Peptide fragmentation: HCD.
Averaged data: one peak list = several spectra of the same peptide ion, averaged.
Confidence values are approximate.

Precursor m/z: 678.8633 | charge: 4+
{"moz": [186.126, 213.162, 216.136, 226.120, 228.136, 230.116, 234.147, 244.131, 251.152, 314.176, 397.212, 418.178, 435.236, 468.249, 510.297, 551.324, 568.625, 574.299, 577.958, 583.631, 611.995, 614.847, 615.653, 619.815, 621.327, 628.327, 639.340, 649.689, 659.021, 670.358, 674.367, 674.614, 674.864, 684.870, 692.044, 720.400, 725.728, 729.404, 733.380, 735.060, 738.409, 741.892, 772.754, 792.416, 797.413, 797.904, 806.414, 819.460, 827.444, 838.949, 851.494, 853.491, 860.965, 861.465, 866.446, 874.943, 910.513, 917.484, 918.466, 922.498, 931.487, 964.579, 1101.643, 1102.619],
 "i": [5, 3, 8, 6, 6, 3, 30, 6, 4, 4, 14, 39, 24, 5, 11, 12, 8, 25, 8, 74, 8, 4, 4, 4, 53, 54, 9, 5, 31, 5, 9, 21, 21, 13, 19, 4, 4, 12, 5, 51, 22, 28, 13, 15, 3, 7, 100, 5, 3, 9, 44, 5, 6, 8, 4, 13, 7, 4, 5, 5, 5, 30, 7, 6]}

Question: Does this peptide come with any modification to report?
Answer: No modification to report.

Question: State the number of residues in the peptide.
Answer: It contains 23 residues.

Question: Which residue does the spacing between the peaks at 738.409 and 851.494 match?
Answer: The gap amounts to 113.085; the matching residue is leucine or isoleucine (L/I) at residue mass 113.084.

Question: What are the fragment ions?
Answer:
234.147: y2 +SK
397.212: y3 +Y
510.297: y4 +L
639.340: y5 +E
738.409: y6 +V
851.494: y7 +I
964.579: y8 +L
1101.643: y9 +H
551.324: y9^2
729.404: y12^2 +INE
922.498: y16^2
435.236: b7^2
628.327: b11^2
684.870: b12^2 +I
741.892: b13^2 +N
806.414: b14^2 +E
874.943: b15^2 +H
583.631: b15^3
931.487: b16^2 +L
621.327: b16^3
659.021: b17^3 +I
692.044: b18^3 +V
735.060: b19^3 +E
772.754: b20^3 +L
216.136: y2-H2O
720.400: y6-H2O
619.815: b11-NH3^2
733.380: b13-NH3^2
797.413: b14-H2O^2
797.904: b14-NH3^2
674.367: prec-H2O^4
674.614: prec-NH3^4
213.162: internal IV
228.136: internal IN
251.152: internal HL
674.864: prec-NH3^4 13C

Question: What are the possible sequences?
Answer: RKPERSDLSADINEHLIVELYSK
Reliability: near certain

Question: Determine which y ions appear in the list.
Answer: y2, y3, y4, y5, y6, y7, y8, y9, y12 and y16.

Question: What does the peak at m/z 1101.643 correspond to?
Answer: m/z 1101.643 = y9; the last 9 residues (HLIVELYSK), charge 1+.

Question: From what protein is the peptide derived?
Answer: Small ribosomal subunit protein uS4 (rpsD, P0A7V8), residues 184 to 206.